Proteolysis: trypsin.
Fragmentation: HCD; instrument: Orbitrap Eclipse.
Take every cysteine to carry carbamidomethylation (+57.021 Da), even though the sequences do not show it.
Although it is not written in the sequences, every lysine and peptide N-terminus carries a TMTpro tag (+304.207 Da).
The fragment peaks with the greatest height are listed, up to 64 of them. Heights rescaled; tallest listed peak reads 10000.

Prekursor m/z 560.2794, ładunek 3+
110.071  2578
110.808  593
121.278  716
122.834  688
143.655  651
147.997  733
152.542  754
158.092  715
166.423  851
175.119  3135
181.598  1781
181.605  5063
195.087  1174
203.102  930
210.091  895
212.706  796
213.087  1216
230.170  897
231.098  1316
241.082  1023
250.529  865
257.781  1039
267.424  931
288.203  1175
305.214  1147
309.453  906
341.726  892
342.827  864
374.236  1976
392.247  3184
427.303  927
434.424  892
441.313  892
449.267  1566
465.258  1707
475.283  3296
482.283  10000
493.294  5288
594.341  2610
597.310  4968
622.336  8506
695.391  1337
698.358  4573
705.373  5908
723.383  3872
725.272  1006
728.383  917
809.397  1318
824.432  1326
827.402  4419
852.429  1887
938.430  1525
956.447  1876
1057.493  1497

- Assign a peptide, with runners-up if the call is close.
  STETEETDGHLR
P(correct): 99%

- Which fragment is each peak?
  482.283 is y4+ | 622.336 is b3+ | 705.373 is b4-H2O+ | 493.294 is b2+ | 597.310 is y5+ | 698.358 is y6+ | 827.402 is y7+ | 723.383 is b4+ | 475.283 is b2-H2O+ | 392.247 is b1+ | 175.119 is y1+ | 594.341 is a3+ | 110.071 is immonium H | 852.429 is b5+ | 956.447 is y8+ | 465.258 is y4-NH3+ | 938.430 is y8-H2O+ | 1057.493 is y9+ | 695.391 is a4+ | 824.432 is a5+ | 809.397 is y7-H2O+ | 231.098 is TE internal | 213.087 is TE-H2O internal | 288.203 is y2+ | 195.087 is GH internal | 305.214 is whole tag | 203.102 is TE-CO internal | 158.092 is y1-NH3+

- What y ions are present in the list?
  y1, y2, y4, y5, y6, y7, y8 and y9.